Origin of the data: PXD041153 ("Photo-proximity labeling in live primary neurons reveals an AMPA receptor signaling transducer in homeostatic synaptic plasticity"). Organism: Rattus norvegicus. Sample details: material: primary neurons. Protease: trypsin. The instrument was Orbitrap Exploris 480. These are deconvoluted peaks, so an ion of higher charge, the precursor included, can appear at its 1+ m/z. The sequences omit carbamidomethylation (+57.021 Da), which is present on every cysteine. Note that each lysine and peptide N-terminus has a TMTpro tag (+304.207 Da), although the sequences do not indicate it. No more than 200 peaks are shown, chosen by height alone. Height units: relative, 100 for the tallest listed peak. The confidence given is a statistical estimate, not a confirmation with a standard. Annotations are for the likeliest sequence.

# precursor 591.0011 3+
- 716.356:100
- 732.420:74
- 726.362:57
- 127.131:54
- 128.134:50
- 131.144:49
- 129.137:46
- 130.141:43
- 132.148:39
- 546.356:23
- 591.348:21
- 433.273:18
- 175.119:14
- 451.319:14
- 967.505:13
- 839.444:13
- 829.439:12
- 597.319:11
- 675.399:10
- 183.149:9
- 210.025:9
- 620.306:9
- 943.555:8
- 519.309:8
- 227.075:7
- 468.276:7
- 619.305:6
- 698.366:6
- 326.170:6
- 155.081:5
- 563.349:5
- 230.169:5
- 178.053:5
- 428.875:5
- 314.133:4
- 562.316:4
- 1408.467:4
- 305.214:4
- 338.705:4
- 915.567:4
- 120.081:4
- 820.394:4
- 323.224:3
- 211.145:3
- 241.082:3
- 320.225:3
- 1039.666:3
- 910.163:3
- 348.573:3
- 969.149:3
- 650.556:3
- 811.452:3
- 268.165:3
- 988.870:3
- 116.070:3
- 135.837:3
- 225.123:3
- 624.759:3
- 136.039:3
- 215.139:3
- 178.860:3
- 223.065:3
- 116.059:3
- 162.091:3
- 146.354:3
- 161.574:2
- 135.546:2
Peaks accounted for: 127.13 -> tag reporter, 128.13 -> tag reporter, 129.14 -> tag reporter, 130.14 -> tag reporter, 131.14 -> tag reporter, 132.15 -> tag reporter, 155.08 -> internal-GP, 175.12 -> y1, 183.15 -> internal-PL-CO, 211.15 -> internal-PL, 268.17 -> internal-GPL, 305.21 -> whole tag, 314.13 -> internal-PSE, 433.27 -> b2, 546.36 -> b3, 619.31 -> y5, 675.40 -> b4, 716.36 -> y6, 732.42 -> b5, 829.44 -> y7
Best hit: AGIEGPLLPSEVER
Match confidence: 99%
Mods: only the fixed ones
Monoisotopic mass: 1769.9848 Da
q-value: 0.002
Source protein: Protein SON (Son, F1MAQ7)
Residues: 1770-1783
Protein's organism: Rattus norvegicus
Residues the ladder does not order: A1-G2, P6-L7, S10-E13